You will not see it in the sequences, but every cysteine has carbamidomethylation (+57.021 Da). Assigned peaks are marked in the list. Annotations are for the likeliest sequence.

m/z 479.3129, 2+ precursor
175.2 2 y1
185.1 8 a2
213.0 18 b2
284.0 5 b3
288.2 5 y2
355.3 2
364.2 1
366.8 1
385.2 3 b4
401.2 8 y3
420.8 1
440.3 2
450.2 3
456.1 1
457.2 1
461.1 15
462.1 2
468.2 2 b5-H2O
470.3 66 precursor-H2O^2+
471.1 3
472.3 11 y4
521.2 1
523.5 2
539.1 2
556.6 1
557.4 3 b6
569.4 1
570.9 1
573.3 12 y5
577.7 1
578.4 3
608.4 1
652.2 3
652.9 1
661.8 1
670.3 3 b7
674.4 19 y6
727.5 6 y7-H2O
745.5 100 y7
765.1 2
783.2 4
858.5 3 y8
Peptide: VLATTALLR
Probability correct: 99%
Modifications: none
Mass error: +9.8 ppm
Matched intensity: 82%
Backbone bonds with an ion: 8 of 8
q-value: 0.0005

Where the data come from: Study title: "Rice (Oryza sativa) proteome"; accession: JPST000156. The sample originates from Oryza sativa. Tryptic digests of cultured rice cell proteins, optionally fractionated by SCX or IEF; nanoLC-MS/MS on an LTQ Orbitrap hybrid ion trap-orbitrap. The protease here was trypsin. Instrument: LTQ Orbitrap. Fragment m/z values are accurate only to about 0.5.